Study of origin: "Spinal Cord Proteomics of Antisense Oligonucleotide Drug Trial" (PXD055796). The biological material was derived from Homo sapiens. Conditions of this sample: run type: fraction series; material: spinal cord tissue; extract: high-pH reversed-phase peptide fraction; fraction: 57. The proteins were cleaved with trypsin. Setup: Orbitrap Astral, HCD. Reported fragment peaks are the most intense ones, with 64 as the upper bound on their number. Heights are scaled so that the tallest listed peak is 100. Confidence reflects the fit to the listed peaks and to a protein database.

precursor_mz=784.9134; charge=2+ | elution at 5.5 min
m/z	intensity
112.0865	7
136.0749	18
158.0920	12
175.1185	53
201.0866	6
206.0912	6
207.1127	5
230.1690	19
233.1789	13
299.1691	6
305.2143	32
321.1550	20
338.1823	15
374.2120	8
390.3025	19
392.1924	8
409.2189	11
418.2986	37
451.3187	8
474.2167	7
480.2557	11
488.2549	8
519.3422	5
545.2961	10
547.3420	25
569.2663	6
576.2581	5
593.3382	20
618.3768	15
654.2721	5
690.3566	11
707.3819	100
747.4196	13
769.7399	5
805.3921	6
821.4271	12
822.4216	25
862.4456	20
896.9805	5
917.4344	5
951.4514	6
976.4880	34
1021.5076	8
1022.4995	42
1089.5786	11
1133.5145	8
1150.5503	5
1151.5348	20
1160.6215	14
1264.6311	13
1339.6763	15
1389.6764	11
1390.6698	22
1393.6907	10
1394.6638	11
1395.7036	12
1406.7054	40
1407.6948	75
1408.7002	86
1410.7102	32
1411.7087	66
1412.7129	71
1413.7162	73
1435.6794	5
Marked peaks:
y1 +R: 175.1185
y2 +Y: 338.1823
y3 +A: 409.2189
y4 +A: 480.2557
y5 +L: 593.3382
y6 +N: 707.3819
y8 +EN(deam): 951.4514
y10 +EA: 1151.5348
b1 +(tmtpro)-L: 418.2986
b2 +E: 547.3420
b3 +A: 618.3768
b4 +E: 747.4196
b5 +N(deam): 862.4456
b6 +N: 976.4880
b7 +L: 1089.5786
b8 +A: 1160.6215
y1-NH3: 158.0920
y2-NH3: 321.1550
y3-NH3: 392.1924
y6-NH3: 690.3566
y10-H2O: 1133.5145
a1: 390.3025
a2: 519.3422
int(EA): 201.0866
int(NLA): 299.1691
immonium R-NH3: 112.0865
immonium Y: 136.0749
intact tag: 305.2143
Hits: {"(tmtpro)-LEAEN(deam)NLAAYR": "confident"}
Modified residues: a TMTpro tag on the N-terminus and deamidation on N5; Formula: C62[13C]7H110N16[15N]2O23; Precursor mass error: -2.8 ppm; Explained intensity: 42%; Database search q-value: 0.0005; Protein: Glial fibrillary acidic protein (GFAP, P14136); Species: Homo sapiens; Order taken from the database: none